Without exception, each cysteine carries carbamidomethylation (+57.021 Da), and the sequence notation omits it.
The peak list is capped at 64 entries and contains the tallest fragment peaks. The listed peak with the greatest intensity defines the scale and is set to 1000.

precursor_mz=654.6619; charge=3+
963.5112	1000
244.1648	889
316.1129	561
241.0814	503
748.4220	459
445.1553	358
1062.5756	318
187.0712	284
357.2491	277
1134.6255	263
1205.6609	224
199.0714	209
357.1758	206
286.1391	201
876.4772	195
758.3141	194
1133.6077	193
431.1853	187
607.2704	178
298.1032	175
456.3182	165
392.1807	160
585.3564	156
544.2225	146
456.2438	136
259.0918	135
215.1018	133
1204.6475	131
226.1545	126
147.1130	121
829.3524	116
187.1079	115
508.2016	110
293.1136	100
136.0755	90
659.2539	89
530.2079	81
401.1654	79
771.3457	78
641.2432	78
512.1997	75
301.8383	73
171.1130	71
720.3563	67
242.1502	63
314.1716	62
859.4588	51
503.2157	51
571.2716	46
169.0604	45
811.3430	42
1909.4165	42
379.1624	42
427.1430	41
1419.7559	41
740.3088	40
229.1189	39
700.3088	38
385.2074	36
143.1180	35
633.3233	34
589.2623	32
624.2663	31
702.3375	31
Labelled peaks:
immonium Y: 136.0755
int. VA-CO: 143.1180
y1: 147.1130
int. EG-H2O: 169.0604
int. VA: 171.1130
int. EG: 187.0712
int. VS: 187.1079
int. VD: 215.1018
y2-H2O: 226.1545
int. EV: 229.1189
b2-H2O: 241.0814
int. VAA: 242.1502
y2: 244.1648
b2: 259.0918
int. GEV: 286.1391
int. YE: 293.1136
b3-H2O: 298.1032
int. VDV: 314.1716
b3: 316.1129
int. DVAA: 357.1758
y3: 357.2491
int. SQY: 379.1624
int. VDVA: 385.2074
int. YEV: 392.1807
int. GEVD: 401.1654
b4-H2O: 427.1430
b4: 445.1553
y4: 456.3182
int. SQYE: 508.2016
b5: 544.2225
y5: 585.3564
b6-H2O: 641.2432
b6: 659.2539
b7-H2O: 740.3088
y6: 748.4220
b7: 758.3141
b8-H2O: 811.3430
b8: 829.3524
y7-NH3: 859.4588
y7: 876.4772
y8: 963.5112
y9: 1062.5756
y10: 1133.6077
y11: 1204.6475
Hits:
1. [Acetyl]-SEGEVDVAAVSQYEVLPK - secure
PTMs: acetylation on the N-terminus
Formula: C86H136N20O32
Error: +0.5 ppm
Bonds covered: 16 of 17
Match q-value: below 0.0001
Taxon: Sordaria macrospora
Precursor neutral mass: 1960.964 Da

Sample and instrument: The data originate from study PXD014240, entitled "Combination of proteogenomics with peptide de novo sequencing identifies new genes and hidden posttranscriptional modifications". Material from Sordaria macrospora was analysed. Sample details: strain: R19027 (wild type); genotype: wild type; genome: PRJNA391581; material: mycelium; time: 7 days; medium: BMM liquid medium; method: trypsin digestion, pH 8. The proteins underwent trypsin digestion.